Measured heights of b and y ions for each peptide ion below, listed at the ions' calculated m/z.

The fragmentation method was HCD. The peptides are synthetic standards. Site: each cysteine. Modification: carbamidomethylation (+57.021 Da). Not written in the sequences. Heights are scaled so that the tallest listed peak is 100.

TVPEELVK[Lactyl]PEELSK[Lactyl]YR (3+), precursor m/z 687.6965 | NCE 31
175.119 31 y1
201.123 100 b2
269.653 3 y3++
338.182 11 y2
427.219 6 b4
547.280 17 y8++
625.330 13 y4
647.338 5 y9++
669.345 13 b6
738.414 18 y5
753.414 1 y11++
768.414 13 b7
867.457 36 y6
996.500 6 y7
1093.552 54 y8
1293.668 7 y9
1392.737 4 y10

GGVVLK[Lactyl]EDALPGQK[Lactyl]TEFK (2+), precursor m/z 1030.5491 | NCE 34
147.113 4 y1
214.119 22 b3
294.181 7 y2
313.187 17 b4
423.224 2 y3
426.271 7 b5
524.271 9 y4
626.387 7 b6
724.388 10 y5
852.446 5 y6
909.468 8 y7
941.494 3 b9
1006.520 100 y8
1119.604 11 y9
1190.642 6 y10
1305.668 9 y11
1434.711 10 y12
1634.827 5 y13
1747.911 3 y14

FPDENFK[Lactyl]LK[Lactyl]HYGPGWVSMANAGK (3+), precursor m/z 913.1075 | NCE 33
147.113 25 y1
204.134 54 y2
245.128 18 b2
275.171 51 y3
360.155 29 b3
389.214 41 y4
460.251 36 y5
489.198 18 b4
559.277 15 y11++
587.787 4 y12++
591.292 25 y6
603.241 31 b5
669.319 5 y13++
678.324 80 y7
700.846 24 b10++
737.848 32 y14++
750.309 10 b6
777.392 46 y8
782.378 8 b11++
810.888 8 b12++
837.906 20 y15++
887.925 9 b14++
894.448 22 y16++
950.425 10 b7
963.472 17 y9
980.965 4 b15++
994.507 24 y17++
1020.493 20 y10
1030.499 5 b16++
1063.510 15 b8
1068.041 17 y18++
1117.546 65 y11
1125.062 14 y19++
1139.536 7 b18++
1174.567 100 y12
1175.054 3 b19++
1189.583 14 y20++
1247.097 23 y21++
1263.626 15 b9
1295.623 10 y22++
1296.105 14 b22++
1337.631 50 y13
1400.684 12 b10
1474.690 33 y14
1563.748 4 b11
1620.769 5 b12
1674.806 9 y15
1787.890 3 y16